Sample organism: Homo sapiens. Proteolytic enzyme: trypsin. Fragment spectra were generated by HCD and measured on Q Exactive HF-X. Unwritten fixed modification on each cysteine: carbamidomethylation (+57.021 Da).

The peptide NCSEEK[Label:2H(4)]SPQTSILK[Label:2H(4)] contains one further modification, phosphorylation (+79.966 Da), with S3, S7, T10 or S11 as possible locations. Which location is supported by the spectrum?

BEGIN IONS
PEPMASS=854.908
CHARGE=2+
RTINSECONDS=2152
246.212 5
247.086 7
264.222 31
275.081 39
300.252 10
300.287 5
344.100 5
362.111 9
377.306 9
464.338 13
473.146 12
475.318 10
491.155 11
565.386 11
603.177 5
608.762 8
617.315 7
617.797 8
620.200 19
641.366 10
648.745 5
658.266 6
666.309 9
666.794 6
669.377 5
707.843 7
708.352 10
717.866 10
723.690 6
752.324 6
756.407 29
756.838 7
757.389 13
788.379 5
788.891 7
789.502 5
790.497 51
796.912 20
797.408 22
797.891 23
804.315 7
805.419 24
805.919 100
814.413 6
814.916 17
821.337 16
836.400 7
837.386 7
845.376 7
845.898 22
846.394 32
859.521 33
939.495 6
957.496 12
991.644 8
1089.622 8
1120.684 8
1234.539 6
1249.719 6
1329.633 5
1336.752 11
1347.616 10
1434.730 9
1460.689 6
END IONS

On the basis of y5 at 565.386 and y7 at 790.497, the site that fits is S7, not T10. The modification must be on S7, not on S3, to fit b4 at 491.155, b5 at 620.200 and y8 at 957.496. Agreement with y4 at 464.338, y5 at 565.386 and y7 at 790.497 is found for S7 but not for S11. NCSEEK[Label:2H(4)]S[Phospho]PQTSILK[Label:2H(4)], modified at S7.

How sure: 0.99
Ion assignments: 246.21 = y2-H2O | 247.09 = a2 | 264.22 = y2 | 275.08 = b2 | 344.10 = b3-H2O | 362.11 = b3 | 377.31 = y3 | 464.34 = y4 | 473.15 = b4-H2O | 491.16 = b4 | 565.39 = y5 | 603.18 = b5-NH3 | 620.20 = b5 | 717.87 = y12^2 | 752.32 = b6 | 790.50 = y7 | 797.89 = y13^2 | 805.92 = precursor-H3PO4^2 | 821.34 = b7-H3PO4 | 845.90 = precursor-H2O^2 | 846.39 = precursor-NH3^2 | 859.52 = y8-H3PO4 | 939.50 = y8-H2O | 957.50 = y8 | 991.64 = y9-H3PO4 | 1089.62 = y9 | 1120.68 = y10-H3PO4 | 1234.54 = b11-H3PO4 | 1249.72 = y11-H3PO4 | 1336.75 = y12-H3PO4 | 1347.62 = b12-H3PO4 | 1434.73 = y12 | 1460.69 = b13-H3PO4